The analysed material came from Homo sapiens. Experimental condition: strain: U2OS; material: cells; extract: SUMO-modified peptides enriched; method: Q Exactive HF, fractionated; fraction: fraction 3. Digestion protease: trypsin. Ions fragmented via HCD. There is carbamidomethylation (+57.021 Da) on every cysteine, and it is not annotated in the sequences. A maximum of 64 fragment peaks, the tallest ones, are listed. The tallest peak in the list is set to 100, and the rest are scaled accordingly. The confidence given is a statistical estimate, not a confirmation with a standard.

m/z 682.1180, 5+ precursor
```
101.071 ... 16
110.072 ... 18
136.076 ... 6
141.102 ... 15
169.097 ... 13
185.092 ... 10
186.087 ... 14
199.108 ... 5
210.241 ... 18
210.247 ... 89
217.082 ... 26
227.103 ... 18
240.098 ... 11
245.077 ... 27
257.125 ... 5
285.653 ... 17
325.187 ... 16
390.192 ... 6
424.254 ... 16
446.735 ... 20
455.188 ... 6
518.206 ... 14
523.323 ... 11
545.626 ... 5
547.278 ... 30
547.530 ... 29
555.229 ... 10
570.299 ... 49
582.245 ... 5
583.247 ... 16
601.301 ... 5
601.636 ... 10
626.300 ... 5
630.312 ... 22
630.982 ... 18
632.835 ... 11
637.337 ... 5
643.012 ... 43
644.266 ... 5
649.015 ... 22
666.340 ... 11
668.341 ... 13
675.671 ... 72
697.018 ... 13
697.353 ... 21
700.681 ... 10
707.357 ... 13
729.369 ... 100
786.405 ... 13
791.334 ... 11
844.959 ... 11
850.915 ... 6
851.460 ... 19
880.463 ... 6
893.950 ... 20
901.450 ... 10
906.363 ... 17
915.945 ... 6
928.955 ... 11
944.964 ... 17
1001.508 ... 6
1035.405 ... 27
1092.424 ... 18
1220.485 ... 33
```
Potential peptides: {"DEYVHDFEGQPSLSTEGHSIQTIQHPPSNR selected as M+1": "80%", "DEYVHDFEGQ(+0.98)PSLSTEGHSIQTIQHPPSNR": "10%"}
The extra dalton could be deamidation or an isotope peak.
Organism: Homo sapiens
Assigned peaks for the leading candidate: 570.299 = y5, 285.653 = y5^2, 707.357 = y6, 786.405 = y14^2, 901.450 = y16^2, 601.301 = y16^3, 944.964 = y17^2, 630.312 = y17^3, 1001.508 = y18^2, 697.018 = y19^3, 729.369 = y20^3, 245.077 = b2, 644.266 = b5, 906.363 = b7, 1035.405 = b8, 518.206 = b8^2, 1092.424 = b9, 1220.485 = b10, 637.337 = y11-17^2, 217.082 = a2, 101.071 = imm Q, 110.072 = imm H, 136.076 = imm Y, 601.636 = y16^3 M+1, 697.353 = y19^3 M+1